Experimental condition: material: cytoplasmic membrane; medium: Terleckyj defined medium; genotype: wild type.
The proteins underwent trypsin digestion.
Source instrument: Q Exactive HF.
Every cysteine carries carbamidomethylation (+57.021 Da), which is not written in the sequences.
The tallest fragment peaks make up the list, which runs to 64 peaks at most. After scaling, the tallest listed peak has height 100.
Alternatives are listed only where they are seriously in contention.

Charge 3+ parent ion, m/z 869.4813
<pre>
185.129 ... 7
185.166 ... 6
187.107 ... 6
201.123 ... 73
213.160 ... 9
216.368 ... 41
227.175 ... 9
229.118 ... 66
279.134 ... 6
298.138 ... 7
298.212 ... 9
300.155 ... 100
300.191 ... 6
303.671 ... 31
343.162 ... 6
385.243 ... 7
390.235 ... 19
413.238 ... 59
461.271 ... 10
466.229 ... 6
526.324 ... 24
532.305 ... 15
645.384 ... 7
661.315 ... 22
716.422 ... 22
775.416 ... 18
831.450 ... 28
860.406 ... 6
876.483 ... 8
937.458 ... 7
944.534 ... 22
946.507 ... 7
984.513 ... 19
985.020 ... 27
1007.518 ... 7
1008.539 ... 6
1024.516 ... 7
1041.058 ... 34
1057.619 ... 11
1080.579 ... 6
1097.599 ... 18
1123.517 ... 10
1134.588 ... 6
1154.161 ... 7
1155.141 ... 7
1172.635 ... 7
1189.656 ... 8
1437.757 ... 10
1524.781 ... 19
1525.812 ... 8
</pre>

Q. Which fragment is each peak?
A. 390.24 is y4; 461.27 is y5; 532.31 is y6; 645.38 is y7; 716.42 is y8; 831.45 is y9; 944.53 is y10; 1057.62 is y11; 1172.64 is y12; 1437.76 is y14; 1524.78 is y15; 876.48 is y17++; 984.51 is y19++; 1041.06 is y20++; 1097.60 is y21++; 1154.16 is y22++; 1189.66 is y23++; 229.12 is b2; 300.16 is b3; 413.24 is b4; 526.32 is b5; 775.42 is b14++; 187.11 is y4-NH3++; 201.12 is a2; 385.24 is a4; 185.13 is int. IA; 227.18 is int. LL; 298.21 is int. IAL; 985.02 is y19++ 13C

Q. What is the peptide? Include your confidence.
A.
1) DIALLLSEKVSHQDILDAIAASGVK (prob. 0.99)
Probably mixed in: SVIDSIADYLDGDLNK/2 at m/z 869.43, with 300.19 is b3; 661.32 is y6; 937.46 is y8; 1123.52 is y10